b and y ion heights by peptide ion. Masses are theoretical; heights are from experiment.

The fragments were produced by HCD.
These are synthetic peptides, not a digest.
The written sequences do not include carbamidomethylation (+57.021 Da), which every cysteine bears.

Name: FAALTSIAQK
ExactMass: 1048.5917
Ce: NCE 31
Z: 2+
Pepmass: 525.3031
x: [147.113, 219.113, 275.171, 290.150, 324.190, 346.208, 380.732, 403.234, 451.769, 459.293, 504.282, 546.325, 647.372, 760.456, 831.493, 902.531]
relInt: [177, 1000, 83, 665, 14, 150, 22, 63, 25, 57, 28, 313, 791, 418, 895, 244]
annotation: ["y1", "b2", "y2", "b3", "y6(2+)", "y3", "y7(2+)", "b4", "y9(2+)", "y4", "b5", "y5", "y6", "y7", "y8", "y9"]

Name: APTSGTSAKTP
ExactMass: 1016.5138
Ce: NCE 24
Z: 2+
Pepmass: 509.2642
x: [116.071, 169.097, 217.118, 270.145, 357.177, 451.733, 473.746, 515.246, 661.352, 673.315, 748.384, 801.410, 849.431, 902.458]
relInt: [877, 168, 389, 149, 68, 578, 545, 62, 87, 149, 174, 492, 264, 1000]
annotation: ["y1", "b2", "y2", "b3", "b4", "b10(2+)", "y10(2+)", "b6", "y7", "b8", "y8", "b9", "y9", "b10"]

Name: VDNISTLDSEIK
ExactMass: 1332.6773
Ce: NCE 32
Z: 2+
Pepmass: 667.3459
x: [147.113, 215.103, 260.197, 329.146, 389.239, 442.230, 476.271, 529.262, 591.298, 630.309, 704.383, 805.430, 892.462, 1005.546, 1074.495, 1119.589, 1234.616]
relInt: [72, 237, 108, 628, 29, 54, 167, 18, 141, 5, 129, 231, 1000, 125, 5, 102, 93]
annotation: ["y1", "b2", "y2", "b3", "y3", "b4", "y4", "b5", "y5", "b6", "y6", "y7", "y8", "y9", "b10", "y10", "y11"]